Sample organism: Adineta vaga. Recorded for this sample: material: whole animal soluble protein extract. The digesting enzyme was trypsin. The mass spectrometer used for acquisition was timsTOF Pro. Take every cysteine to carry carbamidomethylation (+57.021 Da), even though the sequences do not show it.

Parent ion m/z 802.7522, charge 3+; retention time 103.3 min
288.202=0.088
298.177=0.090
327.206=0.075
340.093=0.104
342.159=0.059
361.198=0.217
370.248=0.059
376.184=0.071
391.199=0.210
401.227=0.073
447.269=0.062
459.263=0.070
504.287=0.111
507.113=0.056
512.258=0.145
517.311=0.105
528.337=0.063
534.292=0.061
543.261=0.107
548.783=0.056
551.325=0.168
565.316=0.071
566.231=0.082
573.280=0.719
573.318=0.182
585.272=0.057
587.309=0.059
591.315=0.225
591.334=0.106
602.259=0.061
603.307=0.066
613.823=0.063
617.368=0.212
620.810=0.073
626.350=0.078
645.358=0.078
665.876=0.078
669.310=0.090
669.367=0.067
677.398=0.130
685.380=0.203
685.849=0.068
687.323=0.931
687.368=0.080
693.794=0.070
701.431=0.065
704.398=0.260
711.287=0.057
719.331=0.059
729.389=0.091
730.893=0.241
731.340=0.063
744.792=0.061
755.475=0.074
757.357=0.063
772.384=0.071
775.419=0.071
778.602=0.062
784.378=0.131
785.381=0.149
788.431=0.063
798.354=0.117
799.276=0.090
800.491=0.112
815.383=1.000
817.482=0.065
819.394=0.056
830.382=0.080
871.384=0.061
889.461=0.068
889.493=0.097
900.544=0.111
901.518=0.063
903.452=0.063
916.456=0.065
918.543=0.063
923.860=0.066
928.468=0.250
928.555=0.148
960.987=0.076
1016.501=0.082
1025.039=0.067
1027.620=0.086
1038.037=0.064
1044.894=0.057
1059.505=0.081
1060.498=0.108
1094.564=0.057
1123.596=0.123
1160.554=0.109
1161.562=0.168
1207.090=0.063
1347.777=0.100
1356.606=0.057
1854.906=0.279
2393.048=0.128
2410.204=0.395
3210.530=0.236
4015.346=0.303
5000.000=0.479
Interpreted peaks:
ion	m/z
VLN internal	327.206
y2	361.198
LNY internal	391.199
LNYI internal	504.287
y4	573.280
b5	591.315
y5-H2O	669.310
y5	687.323
b6-NH3	687.368
b6	704.398
y6-NH3	798.354
y6	815.383
b7	817.482
b8	918.543
y7	928.468
y17-H2O²⁺	1038.037
y8	1059.505
y18-H2O²⁺	1094.564
y9	1160.554
ID: TVLNYILTTVQTMLQNPDWR
Reliability: firm, 98%
Mods: none; Molecular formula: C108H172N28O32S; Precursor error: -2.7 ppm; Bond coverage: 11 of 19; Order taken from the database: T1-Y5, T9-Q11, P17-D18, W19-R20